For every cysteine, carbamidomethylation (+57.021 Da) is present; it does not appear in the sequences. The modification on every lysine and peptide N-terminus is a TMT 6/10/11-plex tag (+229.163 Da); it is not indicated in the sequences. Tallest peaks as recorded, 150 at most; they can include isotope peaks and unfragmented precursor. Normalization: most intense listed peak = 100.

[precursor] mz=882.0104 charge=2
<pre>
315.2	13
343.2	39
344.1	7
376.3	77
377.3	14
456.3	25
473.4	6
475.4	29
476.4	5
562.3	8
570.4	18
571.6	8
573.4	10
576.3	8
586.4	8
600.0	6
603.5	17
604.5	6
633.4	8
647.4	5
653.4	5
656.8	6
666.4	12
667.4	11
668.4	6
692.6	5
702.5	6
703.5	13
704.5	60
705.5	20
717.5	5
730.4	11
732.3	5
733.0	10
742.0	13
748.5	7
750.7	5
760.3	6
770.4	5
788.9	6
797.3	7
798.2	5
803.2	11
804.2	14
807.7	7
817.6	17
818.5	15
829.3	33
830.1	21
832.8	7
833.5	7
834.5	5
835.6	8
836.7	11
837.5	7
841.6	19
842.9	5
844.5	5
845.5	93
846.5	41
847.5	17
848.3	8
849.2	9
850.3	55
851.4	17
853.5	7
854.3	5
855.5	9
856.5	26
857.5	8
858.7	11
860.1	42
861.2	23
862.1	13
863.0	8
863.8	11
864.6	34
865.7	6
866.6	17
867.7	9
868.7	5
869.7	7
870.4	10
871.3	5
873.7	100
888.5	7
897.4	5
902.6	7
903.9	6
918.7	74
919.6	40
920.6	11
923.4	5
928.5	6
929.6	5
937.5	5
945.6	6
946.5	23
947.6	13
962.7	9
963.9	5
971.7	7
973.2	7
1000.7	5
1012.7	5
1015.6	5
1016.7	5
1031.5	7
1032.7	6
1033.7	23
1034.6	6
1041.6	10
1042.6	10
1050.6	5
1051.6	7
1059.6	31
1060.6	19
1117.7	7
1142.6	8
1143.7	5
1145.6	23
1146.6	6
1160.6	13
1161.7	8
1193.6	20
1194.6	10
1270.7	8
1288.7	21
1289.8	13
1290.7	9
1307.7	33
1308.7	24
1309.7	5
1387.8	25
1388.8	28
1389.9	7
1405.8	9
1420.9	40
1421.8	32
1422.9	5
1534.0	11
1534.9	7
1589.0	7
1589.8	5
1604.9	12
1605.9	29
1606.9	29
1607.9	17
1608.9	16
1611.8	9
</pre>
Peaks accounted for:
* 315.2 = a1
* 343.2 = b1
* 376.3 = y1
* 377.3 = y1 iso1
* 456.3 = b2
* 475.4 = y2
* 476.4 = y2 iso1
* 570.4 = b3
* 586.4 = y3-NH3
* 603.5 = y3
* 604.5 = y3 iso1
* 704.5 = y4
* 705.5 = y4 iso1
* 730.4 = b4
* 817.6 = y5
* 845.5 = b5
* 846.5 = b5 iso1
* 918.7 = y6
* 919.6 = y6 iso1
* 928.5 = b6-H2O
* 946.5 = b6
* 947.6 = b6 iso1
* 1015.6 = y7-H2O
* 1033.7 = y7
* 1034.6 = y7 iso1
* 1041.6 = b7-H2O
* 1059.6 = b7
* 1060.6 = b7 iso1
* 1142.6 = b8-H2O
* 1160.6 = b8
* 1161.7 = b8 iso1
* 1193.6 = y8
* 1194.6 = y8 iso1
* 1270.7 = b9-H2O
* 1288.7 = b9
* 1289.8 = b9 iso1
* 1307.7 = y9
* 1308.7 = y9 iso1
* 1387.8 = b10
* 1420.9 = y10
* 1421.8 = y10 iso1
Peptide call: ILNCDTITQVK, 0.99
Modified residues: only the fixed ones
Elemental formula: C71[13C]8H137N17[15N]2O23S
Calculated mass: 1762.0065 Da
Precursor error: -0.1 ppm
Matched intensity: 45%
Protein: Plexin-A4 (PLXNA4, Q9HCM2)
Location: 1519-1529
Taxon: Homo sapiens
Measured neutral mass: 1762.006 Da
Residues whose order the peaks leave open: none

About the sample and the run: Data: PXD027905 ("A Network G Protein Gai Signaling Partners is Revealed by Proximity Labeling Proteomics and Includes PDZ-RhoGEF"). The sample material stems from Homo sapiens. Peptides were generated by digestion with trypsin. Instrument and fragmentation method: Orbitrap Fusion, CID. Expect fragment mass errors of up to 0.5 m/z.